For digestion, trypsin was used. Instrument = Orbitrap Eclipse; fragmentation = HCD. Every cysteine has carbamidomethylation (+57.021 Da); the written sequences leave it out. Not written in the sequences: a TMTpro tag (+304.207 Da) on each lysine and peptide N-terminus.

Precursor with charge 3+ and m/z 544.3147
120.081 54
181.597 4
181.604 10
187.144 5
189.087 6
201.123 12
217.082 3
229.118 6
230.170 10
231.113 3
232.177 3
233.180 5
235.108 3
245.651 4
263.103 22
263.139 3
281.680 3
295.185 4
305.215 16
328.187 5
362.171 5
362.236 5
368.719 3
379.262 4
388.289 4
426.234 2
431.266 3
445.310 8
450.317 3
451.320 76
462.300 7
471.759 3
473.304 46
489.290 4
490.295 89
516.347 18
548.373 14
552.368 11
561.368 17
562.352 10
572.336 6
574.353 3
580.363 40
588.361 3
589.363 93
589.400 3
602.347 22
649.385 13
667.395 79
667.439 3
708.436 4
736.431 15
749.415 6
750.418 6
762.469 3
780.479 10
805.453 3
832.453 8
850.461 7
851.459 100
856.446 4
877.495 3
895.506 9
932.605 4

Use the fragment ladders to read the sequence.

A precursor at m/z 544.3147 with charge 3+ means a neutral mass of 1629.922 Da.

y series, C-terminal residue first, counted from water plus a proton (19.018):
y1 451.320: +432.302 = K(+304.21)
y2 580.363: +129.043 = E
y3 667.395: +87.032 = S
y4 780.479: +113.084 = L/I
y5 895.506: +115.027 = D
End of the y ladder to MH+: 735.42 = an open gap

The b ladder begins at 1.007 (a proton) and is read from the N-terminus:
b1 362.236: +361.229 = G with the terminal +304.21
b2 490.295: +128.059 = Q
b3 589.363: +99.068 = V
b4 736.431: +147.068 = F
b5 851.459: +115.028 = D

The matched peptide reads GQVFDLSEK and has a calculated mass of 1629.922 Da. These steps cannot tell L from I.

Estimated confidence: confident, 99%
Explained peaks: y1 = 451.320; y2 = 580.363; y3 = 667.395; y4 = 780.479; y5 = 895.506; b1 = 362.236; b2 = 490.295; b3 = 589.363; b4 = 736.431; b5 = 851.459; y2-H2O = 562.352; y2-H2O++ = 281.680; y3-H2O = 649.385; y4-H2O = 762.469; y5-H2O = 877.495; b3-NH3 = 572.336; a2 = 462.300; a3 = 561.368; a4 = 708.436; int. SE-CO = 189.087; int. LS = 201.123; int. SE = 217.082; int. DL = 229.118; int. FD-CO = 235.108; int. FD = 263.103; int. VFD = 362.171; Imm-F = 120.081; whole tag = 305.215